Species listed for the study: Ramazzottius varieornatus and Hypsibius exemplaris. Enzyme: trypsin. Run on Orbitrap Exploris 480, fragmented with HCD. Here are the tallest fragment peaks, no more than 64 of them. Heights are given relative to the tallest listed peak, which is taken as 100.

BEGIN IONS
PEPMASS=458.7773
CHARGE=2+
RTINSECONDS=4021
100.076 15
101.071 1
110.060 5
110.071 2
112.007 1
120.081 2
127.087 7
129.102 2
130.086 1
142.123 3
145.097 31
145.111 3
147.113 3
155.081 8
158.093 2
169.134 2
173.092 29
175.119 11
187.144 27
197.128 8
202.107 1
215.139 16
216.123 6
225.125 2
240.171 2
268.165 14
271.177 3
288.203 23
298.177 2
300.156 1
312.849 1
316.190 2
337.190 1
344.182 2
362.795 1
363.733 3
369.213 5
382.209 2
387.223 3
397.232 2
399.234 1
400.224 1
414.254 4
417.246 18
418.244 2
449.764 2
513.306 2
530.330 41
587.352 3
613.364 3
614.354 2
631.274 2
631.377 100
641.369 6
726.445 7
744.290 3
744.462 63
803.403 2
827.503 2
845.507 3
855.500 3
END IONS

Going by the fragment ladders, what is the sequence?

The precursor has m/z 458.7773 and charge 2+, which gives a neutral mass of 915.540 Da.

Here is the y series, read from the C-terminus and starting from water plus a proton (19.018):
y1 175.119: +156.101 = R
y2 288.203: +113.084 = L/I
y3 417.246: +129.043 = E
y4 530.330: +113.084 = L/I
y5 631.377: +101.047 = T
y6 744.462: +113.085 = L/I
y7 845.507: +101.045 = T
Intact peptide (MH+) less the final y ion: 71.04 = A

b ladder, read from the N-terminal end, beginning with a proton (1.007):
b2 173.092: +172.085 = a gap (could be A + T, in either order)
b4 387.223: +214.131 = a gap (could be L/I + T, in either order)

Peptide match ATLTIELR; calc. mass 915.539 Da. These steps cannot tell L from I.

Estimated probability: 99%
Peak annotations: 145.097: a(2) | 155.081: b(2)-H2O | 158.093: y(1)-NH3 | 173.092: b(2) | 175.119: y(1) | 187.144: int TL-CO | 197.128: int TL-H2O | 215.139: int TL | 268.165: b(3)-H2O | 271.177: y(2)-NH3 | 288.203: y(2) | 316.190: y(5)++ | 344.182: int TIE | 363.733: y(6)-H2O++ | 369.213: b(4)-H2O | 387.223: b(4) | 399.234: y(3)-H2O | 414.254: y(7)-H2O++ | 417.246: y(3) | 513.306: y(4)-NH3 | 530.330: y(4) | 613.364: y(5)-H2O | 614.354: y(5)-NH3 | 631.377: y(5) | 726.445: y(6)-H2O | 744.462: y(6) | 827.503: y(7)-H2O | 845.507: y(7)